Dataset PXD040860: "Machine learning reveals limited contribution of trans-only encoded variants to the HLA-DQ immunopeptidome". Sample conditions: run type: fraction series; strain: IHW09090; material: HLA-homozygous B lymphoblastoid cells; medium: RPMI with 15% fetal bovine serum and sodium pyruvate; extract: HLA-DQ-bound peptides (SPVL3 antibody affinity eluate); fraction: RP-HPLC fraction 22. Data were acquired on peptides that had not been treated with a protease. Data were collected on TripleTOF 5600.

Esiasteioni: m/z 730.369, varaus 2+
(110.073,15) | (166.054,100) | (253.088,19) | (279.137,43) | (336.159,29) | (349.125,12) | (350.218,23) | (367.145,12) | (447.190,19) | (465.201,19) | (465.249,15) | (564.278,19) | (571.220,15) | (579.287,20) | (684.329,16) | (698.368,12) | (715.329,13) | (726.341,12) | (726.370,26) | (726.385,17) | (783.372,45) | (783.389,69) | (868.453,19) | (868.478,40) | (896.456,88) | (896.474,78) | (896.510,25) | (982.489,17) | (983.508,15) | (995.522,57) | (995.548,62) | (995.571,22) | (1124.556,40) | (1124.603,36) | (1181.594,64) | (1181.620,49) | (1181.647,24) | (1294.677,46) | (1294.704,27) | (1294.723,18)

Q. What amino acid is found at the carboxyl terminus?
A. Methionine [M].

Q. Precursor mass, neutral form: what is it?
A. Taking the proton mass 1.00728 off the m/z and then multiplying by 2 gives 1458.723 Da.

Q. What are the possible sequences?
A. VIHDNFGIVEGLM[Oxidation]
Match confidence: 0.99

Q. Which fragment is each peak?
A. 166.054 (y1); 896.456 (b8); 1181.594 (b11); 995.522 (b9); 1294.677 (b12); 783.372 (b7); 279.137 (y2); 1124.556 (b10); 336.159 (y3); 726.370 (b6); 350.218 (b3); 579.287 (b5); 465.201 (y4); 564.278 (y5); 447.190 (y4-H2O); 110.073 (Imm-H); 465.249 (b4); 698.368 (prec-CH4SO^2)

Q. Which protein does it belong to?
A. Glyceraldehyde-3-phosphate dehydrogenase (GAPDH, P04406), residues 163 to 175.

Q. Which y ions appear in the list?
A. y1, y2, y3, y4 and y5.

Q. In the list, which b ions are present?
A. b3, b4, b5, b6, b7, b8, b9, b10, b11 and b12.

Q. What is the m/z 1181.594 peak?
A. At m/z 1181.594 the ion is b11, which denotes the first 11 residues (VIHDNFGIVEG), charge 1+.